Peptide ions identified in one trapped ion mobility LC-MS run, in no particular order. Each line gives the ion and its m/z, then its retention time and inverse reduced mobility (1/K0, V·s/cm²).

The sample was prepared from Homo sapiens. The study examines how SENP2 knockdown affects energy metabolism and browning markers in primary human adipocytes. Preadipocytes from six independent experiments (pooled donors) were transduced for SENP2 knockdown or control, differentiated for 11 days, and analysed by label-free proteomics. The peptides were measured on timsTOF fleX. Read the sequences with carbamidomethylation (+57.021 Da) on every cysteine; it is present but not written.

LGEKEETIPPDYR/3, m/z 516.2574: 11.0 min, 1/K0 0.783
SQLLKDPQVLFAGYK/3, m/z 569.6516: 45.8 min, 1/K0 0.784
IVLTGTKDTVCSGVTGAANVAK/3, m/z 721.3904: 24.2 min, 1/K0 1.001
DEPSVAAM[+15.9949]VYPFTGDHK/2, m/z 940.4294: 33.3 min, 1/K0 1.173
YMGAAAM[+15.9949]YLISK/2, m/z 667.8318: 36.9 min, 1/K0 0.956
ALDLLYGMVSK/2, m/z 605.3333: 55.9 min, 1/K0 0.934
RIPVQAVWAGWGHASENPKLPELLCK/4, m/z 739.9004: 52.8 min, 1/K0 0.961
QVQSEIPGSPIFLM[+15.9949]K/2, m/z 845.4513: 44.4 min, 1/K0 1.047
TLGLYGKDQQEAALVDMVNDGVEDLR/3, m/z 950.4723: 71.9 min, 1/K0 0.938
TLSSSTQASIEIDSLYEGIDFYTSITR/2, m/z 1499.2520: 80.0 min, 1/K0 1.414
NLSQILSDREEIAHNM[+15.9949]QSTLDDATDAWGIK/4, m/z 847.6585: 55.8 min, 1/K0 1.044
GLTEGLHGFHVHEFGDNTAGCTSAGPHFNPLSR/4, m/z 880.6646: 38.7 min, 1/K0 0.987
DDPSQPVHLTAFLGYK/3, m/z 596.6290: 39.1 min, 1/K0 0.861
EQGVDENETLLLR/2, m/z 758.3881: 32.6 min, 1/K0 1.008
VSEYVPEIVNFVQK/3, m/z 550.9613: 56.9 min, 1/K0 0.828
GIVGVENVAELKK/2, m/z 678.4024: 25.6 min, 1/K0 0.967
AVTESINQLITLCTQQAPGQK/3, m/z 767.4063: 53.3 min, 1/K0 0.959
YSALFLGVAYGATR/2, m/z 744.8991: 56.2 min, 1/K0 0.998
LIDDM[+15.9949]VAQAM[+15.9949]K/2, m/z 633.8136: 8.4 min, 1/K0 0.893
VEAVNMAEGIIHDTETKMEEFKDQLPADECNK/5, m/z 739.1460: 78.1 min, 1/K0 0.914
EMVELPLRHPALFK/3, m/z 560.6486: 39.5 min, 1/K0 0.858
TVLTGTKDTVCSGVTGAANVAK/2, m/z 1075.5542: 22.0 min, 1/K0 1.227
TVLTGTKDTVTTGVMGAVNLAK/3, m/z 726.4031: 43.5 min, 1/K0 1.017
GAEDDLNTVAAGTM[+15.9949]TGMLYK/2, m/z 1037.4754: 39.4 min, 1/K0 1.151
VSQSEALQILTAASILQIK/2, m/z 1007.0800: 79.4 min, 1/K0 1.309
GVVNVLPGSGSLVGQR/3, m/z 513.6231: 38.4 min, 1/K0 0.835
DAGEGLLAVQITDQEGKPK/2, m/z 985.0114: 36.3 min, 1/K0 1.246
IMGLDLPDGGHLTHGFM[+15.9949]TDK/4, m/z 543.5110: 43.6 min, 1/K0 0.829
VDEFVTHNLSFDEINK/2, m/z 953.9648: 40.4 min, 1/K0 1.108